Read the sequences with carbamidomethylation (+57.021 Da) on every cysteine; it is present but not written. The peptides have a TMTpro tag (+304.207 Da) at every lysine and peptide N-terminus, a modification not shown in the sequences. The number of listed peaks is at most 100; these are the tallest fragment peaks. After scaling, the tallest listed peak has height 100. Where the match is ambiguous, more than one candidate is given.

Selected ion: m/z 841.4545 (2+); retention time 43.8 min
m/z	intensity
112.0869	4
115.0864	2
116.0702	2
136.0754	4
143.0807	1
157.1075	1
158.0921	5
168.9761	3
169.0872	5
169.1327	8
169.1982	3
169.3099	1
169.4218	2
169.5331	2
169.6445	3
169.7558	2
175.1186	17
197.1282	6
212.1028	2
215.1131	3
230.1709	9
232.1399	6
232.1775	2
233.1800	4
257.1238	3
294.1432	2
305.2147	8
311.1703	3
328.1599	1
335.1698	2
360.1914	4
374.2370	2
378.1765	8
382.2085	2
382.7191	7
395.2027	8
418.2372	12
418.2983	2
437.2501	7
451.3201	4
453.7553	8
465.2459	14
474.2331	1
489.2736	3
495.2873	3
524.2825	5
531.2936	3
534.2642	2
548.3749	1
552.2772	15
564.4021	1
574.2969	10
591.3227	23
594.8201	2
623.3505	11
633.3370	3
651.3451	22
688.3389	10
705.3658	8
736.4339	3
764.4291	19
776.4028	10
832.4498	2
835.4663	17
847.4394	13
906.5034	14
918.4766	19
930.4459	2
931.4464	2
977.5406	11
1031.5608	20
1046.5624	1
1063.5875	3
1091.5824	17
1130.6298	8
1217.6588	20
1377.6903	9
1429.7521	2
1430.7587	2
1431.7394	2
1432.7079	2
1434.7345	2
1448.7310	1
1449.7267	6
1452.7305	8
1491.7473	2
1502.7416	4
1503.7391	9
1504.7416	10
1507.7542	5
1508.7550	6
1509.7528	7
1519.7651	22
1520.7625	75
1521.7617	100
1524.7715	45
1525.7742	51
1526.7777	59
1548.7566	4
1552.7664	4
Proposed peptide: CSVLAAANPVYGR
Estimated confidence: very high, 99%
Mods: only the fixed ones; Formula: C67[13C]7H121N19[15N]2O21S; Explained intensity: 41%; Cleavages seen: 11 of 12; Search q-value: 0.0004; From protein: DNA replication licensing factor MCM3 (MCM3, P25205); Position in protein: 446-458; Protein's organism: Homo sapiens; Observed mass: 1680.894 Da; Order taken from the database: P9-V10
Matched peaks: y1+ = 175.12, y2+ = 232.14, y3+ = 395.20, y5+ = 591.32, y6+ = 705.37, y7+ = 776.40, y8+ = 847.44, y9+ = 918.48, y10+ = 1031.56, y11+ = 1130.63, y12+ = 1217.66, b1+ = 465.25, b2+ = 552.28, b3+ = 651.35, b4+ = 764.43, b5+ = 835.47, b6+ = 906.50, b7+ = 977.54, b8+ = 1091.58, y1-H2O+ = 157.11, y1-NH3+ = 158.09, y2-NH3+ = 215.11, y3-NH3+ = 378.18, y5-NH3+ = 574.30, y6-NH3+ = 688.34, b2-H2O+ = 534.26, b3-H2O+ = 633.34, a1+ = 437.25, a2+ = 524.28, a3+ = 623.35, a4+ = 736.43, a8+ = 1063.59, precursor-H2O++ = 832.45, int(AAN) = 257.12, int(NPV) = 311.17, int(AAAN) = 328.16, int(PVY) = 360.19, int(ANPV) = 382.21, int(NPVY) = 474.23, imm R-NH3 = 112.09, imm Y = 136.08, cleaved tag = 305.21

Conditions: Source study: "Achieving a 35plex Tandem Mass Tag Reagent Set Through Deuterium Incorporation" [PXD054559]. The biological source of the sample is Homo sapiens. The sample: material: cells. Digestion enzyme: trypsin. Dissociation method: HCD.